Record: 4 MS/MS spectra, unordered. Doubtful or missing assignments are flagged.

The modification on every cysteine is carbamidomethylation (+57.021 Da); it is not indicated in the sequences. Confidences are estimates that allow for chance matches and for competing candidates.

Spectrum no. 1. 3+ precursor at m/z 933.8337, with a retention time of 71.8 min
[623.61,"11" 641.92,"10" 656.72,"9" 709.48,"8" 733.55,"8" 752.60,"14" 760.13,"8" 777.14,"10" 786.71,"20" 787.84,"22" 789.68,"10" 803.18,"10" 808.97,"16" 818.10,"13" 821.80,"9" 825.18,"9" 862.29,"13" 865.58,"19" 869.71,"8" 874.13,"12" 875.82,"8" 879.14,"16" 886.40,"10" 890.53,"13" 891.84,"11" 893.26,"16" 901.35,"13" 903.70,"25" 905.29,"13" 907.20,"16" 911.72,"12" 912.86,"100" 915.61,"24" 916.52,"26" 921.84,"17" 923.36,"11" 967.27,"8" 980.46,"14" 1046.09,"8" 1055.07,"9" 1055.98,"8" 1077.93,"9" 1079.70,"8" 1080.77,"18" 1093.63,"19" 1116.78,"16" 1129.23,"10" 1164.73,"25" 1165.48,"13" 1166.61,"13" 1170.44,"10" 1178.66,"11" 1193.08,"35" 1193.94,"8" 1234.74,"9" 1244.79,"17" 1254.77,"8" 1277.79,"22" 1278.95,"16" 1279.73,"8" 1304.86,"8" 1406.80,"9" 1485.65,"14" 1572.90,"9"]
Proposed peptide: LLRDYQELM[+15.9949]NTKLALDLEIATYR picked at isotope +1
Confidence in the match: 80%
Peak labels: y6 or b12-18^2+ = 752.60 | b13^2+ = 818.10 | y7 = 865.58 | y8 = 980.46 | y9 = 1093.63 | y10 = 1164.73 | b9 = 1178.66 | y11 = 1277.79 | y11 iso1 = 1278.95

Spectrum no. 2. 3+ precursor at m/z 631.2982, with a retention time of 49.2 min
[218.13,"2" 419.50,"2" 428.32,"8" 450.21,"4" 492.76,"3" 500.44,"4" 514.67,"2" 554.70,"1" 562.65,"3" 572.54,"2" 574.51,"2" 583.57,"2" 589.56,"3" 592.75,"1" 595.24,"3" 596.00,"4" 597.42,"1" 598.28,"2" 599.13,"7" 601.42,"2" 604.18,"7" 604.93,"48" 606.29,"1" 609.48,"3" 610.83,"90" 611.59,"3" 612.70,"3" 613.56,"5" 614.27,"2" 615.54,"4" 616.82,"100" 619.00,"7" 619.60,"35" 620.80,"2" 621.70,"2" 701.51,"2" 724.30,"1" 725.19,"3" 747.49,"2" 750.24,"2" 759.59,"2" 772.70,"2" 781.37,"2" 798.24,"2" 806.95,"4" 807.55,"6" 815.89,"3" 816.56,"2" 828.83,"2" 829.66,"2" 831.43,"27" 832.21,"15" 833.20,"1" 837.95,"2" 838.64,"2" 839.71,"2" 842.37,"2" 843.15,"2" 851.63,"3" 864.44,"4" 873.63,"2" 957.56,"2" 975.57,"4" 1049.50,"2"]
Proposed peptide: TLNDM[+15.9949]RQEYEQLIAK and an aluminium ion in place of three protons (+23.958 Da), position not fixed by the fragments
Confidence in the match: 40%
Peak labels: b8^2+ = 514.67 | b12^2+ = 781.37 | b13^2+ = 837.95 | y7 = 864.44 | b14^2+ = 873.63

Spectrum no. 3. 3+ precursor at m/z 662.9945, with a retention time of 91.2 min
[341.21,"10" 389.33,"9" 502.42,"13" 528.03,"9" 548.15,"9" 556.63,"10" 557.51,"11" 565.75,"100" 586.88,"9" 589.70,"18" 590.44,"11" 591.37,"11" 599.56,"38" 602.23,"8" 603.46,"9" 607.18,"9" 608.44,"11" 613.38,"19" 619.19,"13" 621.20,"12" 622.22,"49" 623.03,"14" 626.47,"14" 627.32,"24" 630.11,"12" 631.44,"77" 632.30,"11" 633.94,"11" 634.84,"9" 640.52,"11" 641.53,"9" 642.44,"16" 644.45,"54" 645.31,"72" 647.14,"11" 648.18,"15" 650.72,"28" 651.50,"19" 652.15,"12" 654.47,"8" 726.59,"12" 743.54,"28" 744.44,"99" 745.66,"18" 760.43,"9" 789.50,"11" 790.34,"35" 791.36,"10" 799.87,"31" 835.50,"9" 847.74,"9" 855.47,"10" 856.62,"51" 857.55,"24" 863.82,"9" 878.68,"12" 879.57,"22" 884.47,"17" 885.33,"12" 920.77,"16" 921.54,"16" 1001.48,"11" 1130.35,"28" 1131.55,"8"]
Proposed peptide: AFM[+15.9949]TADLPNELIELLEK, carrying an aluminium ion in place of three protons (+23.958 Da) at an undetermined site
Confidence in the match: 90%
Peak labels: y3 = 389.33 | y4 = 502.42 | b10^2+ = 565.75 | y10^2+ = 599.56 | y5-18 or b11-18^2+ = 613.38 | b11^2+ = 622.22 | y5 = 631.44 | y5 iso1 = 632.30 | b13^2+ = 743.54 | y6 = 744.44 | b7 = 790.34 | b7 iso1 = 791.36 | b14^2+ = 799.87 | b15^2+ = 856.62 | y7 = 857.55 | b9 = 1001.48

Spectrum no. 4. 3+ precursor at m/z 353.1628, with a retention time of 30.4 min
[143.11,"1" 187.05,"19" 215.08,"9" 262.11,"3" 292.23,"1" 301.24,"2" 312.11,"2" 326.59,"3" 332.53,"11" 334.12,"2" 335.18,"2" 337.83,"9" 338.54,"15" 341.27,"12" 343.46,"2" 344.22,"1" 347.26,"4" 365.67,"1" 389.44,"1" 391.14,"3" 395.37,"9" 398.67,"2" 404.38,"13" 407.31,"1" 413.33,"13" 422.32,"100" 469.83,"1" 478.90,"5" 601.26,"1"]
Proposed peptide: TLLEGEESR + an aluminium ion in place of three protons (+23.958 Da) (site open)
Confidence in the match: 90%
Peak labels: a2 = 187.05 | b2 = 215.08 | y2 = 262.11 | precursor-18^3+ = 347.26 | y3 = 391.14 | y7-18^2+ = 413.33 | y7^2+ = 422.32 | y8^2+ = 478.90

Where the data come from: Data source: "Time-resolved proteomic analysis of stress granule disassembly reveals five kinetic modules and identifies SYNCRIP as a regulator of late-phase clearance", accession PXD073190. The sample derives from Homo sapiens. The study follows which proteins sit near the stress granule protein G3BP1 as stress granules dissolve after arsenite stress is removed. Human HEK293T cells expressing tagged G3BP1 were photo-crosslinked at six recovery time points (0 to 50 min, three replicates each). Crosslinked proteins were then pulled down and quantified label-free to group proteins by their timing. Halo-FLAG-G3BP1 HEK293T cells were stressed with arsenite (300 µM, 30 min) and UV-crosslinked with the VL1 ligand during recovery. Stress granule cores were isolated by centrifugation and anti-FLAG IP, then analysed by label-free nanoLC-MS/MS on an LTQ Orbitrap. The enzyme used for digestion was trypsin. These are CID spectra acquired on LTQ Orbitrap. Fragment masses are of low resolution, good to about 0.5 m/z.